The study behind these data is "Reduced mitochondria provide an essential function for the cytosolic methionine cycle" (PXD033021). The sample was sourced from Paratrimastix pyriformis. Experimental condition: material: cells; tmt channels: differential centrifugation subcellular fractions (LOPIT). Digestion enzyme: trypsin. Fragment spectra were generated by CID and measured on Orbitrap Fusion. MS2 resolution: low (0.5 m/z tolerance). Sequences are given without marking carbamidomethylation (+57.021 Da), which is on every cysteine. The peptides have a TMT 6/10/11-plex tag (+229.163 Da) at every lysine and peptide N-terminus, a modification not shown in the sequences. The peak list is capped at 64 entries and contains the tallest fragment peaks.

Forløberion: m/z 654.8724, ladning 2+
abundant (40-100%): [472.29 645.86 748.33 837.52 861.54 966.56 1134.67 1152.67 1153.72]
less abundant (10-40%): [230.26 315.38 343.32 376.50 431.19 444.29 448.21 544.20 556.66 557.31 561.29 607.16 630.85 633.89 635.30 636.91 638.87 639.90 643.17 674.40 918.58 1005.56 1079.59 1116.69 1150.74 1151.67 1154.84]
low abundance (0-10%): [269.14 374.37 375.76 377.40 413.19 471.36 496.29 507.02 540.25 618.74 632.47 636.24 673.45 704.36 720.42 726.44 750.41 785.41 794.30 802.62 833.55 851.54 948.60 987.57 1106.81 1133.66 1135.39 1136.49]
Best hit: LEYLLGSER
Assignment confidence: 99%
Modifications: only the fixed ones | Formula: C56[13C]4H98N13[15N]O18 | Intensity explained: 58% | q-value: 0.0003 | Protein match: CBL-interacting protein kinase 23 (PAPYR_619, A0ABQ8UU28) | Species: Paratrimastix pyriformis | Stretches of unproven order: none
Fragment annotation:
448.21 → y4
561.29 → y5
674.40 → y6
837.52 → y7
966.56 → y8
343.32 → b1
472.29 → b2
635.30 → b3
748.33 → b4
861.54 → b5
918.58 → b6
1005.56 → b7
1134.67 → b8
431.19 → y4-NH3
948.60 → y8-H2O
987.57 → b7-H2O
1116.69 → b8-H2O
315.38 → a1
444.29 → a2
720.42 → a4
833.55 → a5
645.86 → prec-H2O 2+
636.24 → b3 iso1